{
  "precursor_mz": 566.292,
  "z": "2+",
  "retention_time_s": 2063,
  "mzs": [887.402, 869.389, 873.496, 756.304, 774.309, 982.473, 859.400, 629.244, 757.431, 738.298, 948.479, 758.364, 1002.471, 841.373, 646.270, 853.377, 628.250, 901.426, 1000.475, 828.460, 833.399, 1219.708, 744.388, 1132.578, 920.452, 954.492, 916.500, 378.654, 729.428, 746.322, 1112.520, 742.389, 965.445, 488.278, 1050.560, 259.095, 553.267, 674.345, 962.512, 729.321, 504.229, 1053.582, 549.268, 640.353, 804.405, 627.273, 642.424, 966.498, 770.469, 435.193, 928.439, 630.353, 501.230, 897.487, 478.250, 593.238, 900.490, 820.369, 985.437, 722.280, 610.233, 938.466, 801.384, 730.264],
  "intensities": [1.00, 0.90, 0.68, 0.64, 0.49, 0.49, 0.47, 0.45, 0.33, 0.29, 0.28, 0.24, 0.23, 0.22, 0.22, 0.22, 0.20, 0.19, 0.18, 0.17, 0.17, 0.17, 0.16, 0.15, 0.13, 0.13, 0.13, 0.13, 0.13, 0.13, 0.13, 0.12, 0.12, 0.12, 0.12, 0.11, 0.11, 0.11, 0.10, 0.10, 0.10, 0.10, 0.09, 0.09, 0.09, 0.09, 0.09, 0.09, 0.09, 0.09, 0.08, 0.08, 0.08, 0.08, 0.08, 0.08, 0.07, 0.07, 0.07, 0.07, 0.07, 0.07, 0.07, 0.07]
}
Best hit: EECQRQLLL
Reliability: 99%
Modified residues: none
Chemical formula: C47H82N14O16S
Explained intensity: 51%
Cleavages seen: 7 of 8
Protein: Patatin-like phospholipase domain-containing protein 2 (PNPLA2, Q96AD5)
Taxon: Homo sapiens
Peak labels:
887.402	b7
869.389	b7-H2O
873.496	y7
756.304	b6-H2O
774.309	b6
982.473	b8-H2O
859.400	a7
629.244	b5-NH3
646.270	b5
628.250	b5-H2O
1000.475	b8
378.654	b6-H2O(2+)
746.322	a6
259.095	b2
642.424	y5
770.469	y6
435.193	b7-H2O(2+)

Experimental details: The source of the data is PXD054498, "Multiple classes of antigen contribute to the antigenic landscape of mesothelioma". The origin of the sample is Homo sapiens. Experimental condition: material: pleural effusion cells; clinical group: epithelioid malignant pleural mesothelioma; extract: HLA class I peptides (W6/32 immunoprecipitation). No protease was used to prepare these peptides. MS/MS acquired on Bruker Daltonics timsTOF series.